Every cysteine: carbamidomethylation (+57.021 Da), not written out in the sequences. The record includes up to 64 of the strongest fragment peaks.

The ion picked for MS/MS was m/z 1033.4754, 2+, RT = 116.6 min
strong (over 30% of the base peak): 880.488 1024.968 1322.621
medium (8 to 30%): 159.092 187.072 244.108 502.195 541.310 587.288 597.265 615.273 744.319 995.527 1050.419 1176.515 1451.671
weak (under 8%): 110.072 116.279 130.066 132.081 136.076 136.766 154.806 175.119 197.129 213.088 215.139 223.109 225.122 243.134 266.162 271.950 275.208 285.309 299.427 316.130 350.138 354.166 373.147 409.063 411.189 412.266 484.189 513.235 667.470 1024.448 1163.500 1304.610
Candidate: ELEGWEPDDDPIEEHKK
Match confidence: high
Mods: none; Chemical formula: C90H132N22O34; Calculated monoisotopic mass: 2064.9276 Da; Explained intensity: 74%; Bond coverage: 8 of 16; Source protein: Baculoviral IAP repeat-containing protein 5 (BIRC5, O15392); Measured neutral mass: 2064.936 Da
Annotation:
m/z 275.208: y2
m/z 412.266: y3
m/z 541.310: y4
m/z 880.488: y7
m/z 995.527: y8
m/z 1322.621: y11
m/z 1451.671: y12
m/z 243.134: b2
m/z 615.273: b5
m/z 744.319: b6
m/z 1304.610: y11-H2O
m/z 225.122: b2-H2O
m/z 354.166: b3-H2O
m/z 411.189: b4-H2O
m/z 597.265: b5-H2O
m/z 215.139: a2
m/z 1024.968: parent-NH3++
m/z 187.072: EG internal
m/z 213.088: PD internal
m/z 244.108: GW internal
m/z 266.162: HK internal
m/z 316.130: WE internal
m/z 502.195: EGWE internal
m/z 110.072: immonium H
m/z 159.092: immonium W

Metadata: Source species: Homo sapiens. Sample details: strain: HEK293T; material: cells; method: Q Exactive, data-dependent MS/MS. Digested with trypsin. Fragmentation: HCD.